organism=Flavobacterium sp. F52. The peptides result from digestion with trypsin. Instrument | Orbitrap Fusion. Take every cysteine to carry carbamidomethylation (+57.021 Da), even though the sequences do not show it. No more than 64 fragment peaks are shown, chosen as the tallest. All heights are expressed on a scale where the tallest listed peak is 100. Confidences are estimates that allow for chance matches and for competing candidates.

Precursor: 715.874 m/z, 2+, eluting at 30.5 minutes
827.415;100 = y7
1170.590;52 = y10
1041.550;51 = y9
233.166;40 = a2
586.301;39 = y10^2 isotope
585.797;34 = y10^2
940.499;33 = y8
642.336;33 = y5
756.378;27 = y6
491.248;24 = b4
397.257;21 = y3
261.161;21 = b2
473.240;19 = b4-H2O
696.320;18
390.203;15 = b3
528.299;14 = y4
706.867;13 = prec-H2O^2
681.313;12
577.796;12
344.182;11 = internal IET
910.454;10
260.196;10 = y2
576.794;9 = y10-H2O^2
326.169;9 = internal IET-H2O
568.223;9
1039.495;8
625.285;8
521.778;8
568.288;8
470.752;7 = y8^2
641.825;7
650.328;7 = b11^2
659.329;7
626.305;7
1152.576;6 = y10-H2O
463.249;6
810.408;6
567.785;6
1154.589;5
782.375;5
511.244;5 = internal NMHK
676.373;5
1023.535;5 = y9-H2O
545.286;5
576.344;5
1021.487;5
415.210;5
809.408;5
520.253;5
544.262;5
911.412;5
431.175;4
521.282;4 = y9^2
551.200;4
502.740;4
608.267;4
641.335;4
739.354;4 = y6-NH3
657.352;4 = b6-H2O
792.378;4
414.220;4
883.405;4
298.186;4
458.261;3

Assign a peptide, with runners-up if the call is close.
FIETLANNMHKL
Est. probability: 99%
Runners-up: none

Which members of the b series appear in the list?
b2, b3, b4 and b11.

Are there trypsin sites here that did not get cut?
1 missed: after K11.

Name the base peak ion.
m/z 827.415 = y7; the last 7 residues (ANNMHKL), charge 1+.

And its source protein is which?
Orotate phosphoribosyltransferase (BB050_00042, A0AAC9GGD3, Flavobacterium anhuiense), residues 119 to 130.